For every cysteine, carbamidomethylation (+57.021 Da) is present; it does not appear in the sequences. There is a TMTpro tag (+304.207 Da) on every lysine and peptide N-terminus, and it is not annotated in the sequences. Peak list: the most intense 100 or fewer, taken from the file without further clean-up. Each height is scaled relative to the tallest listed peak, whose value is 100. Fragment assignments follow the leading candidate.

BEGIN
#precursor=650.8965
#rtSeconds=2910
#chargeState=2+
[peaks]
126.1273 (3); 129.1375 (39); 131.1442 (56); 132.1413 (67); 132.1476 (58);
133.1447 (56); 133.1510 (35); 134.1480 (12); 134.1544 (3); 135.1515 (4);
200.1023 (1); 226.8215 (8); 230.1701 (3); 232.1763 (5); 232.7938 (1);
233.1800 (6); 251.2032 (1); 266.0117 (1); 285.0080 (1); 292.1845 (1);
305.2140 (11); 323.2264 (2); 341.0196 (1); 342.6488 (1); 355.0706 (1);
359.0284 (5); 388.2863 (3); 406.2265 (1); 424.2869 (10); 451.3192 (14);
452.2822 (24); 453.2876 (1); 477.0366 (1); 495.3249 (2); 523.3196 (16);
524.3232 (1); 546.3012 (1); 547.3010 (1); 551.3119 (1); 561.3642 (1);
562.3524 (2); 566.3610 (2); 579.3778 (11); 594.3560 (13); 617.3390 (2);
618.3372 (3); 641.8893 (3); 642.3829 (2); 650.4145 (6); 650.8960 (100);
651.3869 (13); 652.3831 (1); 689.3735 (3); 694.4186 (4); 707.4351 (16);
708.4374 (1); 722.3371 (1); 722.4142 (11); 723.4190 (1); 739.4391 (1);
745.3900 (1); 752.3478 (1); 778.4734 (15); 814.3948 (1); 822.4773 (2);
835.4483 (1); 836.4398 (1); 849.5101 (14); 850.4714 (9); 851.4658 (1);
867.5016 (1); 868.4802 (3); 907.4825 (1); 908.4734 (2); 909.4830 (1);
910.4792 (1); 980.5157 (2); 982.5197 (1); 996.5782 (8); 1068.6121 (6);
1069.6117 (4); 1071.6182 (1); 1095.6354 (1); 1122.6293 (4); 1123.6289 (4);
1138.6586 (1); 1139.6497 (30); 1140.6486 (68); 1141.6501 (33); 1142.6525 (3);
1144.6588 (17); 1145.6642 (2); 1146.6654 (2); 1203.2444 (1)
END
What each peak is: 451.3192 -> y1+ | 579.3778 -> y2+ | 707.4351 -> y4+ | 778.4734 -> y5+ | 849.5101 -> y6+ | 452.2822 -> b1+ | 523.3196 -> b2+ | 594.3560 -> b3+ | 722.4142 -> b5+ | 850.4714 -> b6+ | 561.3642 -> y2-H2O+ | 562.3524 -> y2-NH3+ | 424.2869 -> a1+ | 495.3249 -> a2+ | 566.3610 -> a3+ | 694.4186 -> a5+ | 822.4773 -> a6+ | 641.8893 -> p-H2O++ | 642.3829 -> p-NH3++ | 650.8960 -> p++ | 200.1023 -> int. AQ | 305.2140 -> intact tag | 126.1273 -> reporter | 129.1375 -> reporter | 131.1442 -> reporter | 132.1413 -> reporter | 132.1476 -> reporter | 133.1447 -> reporter | 133.1510 -> reporter | 134.1480 -> reporter | 134.1544 -> reporter | 135.1515 -> reporter | 453.2876 -> b1+ isotope | 524.3232 -> b2+ isotope | 708.4374 -> y4+ isotope | 723.4190 -> b5+ isotope
Call: FAAGAQK (99%)
Mods: only the fixed ones; Mass error: -0.9 ppm; Cleavages seen: 5 of 6; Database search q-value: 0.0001; Precursor neutral mass: 1299.778 Da

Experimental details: enzyme=trypsin. Spectra from Orbitrap Fusion Lumos.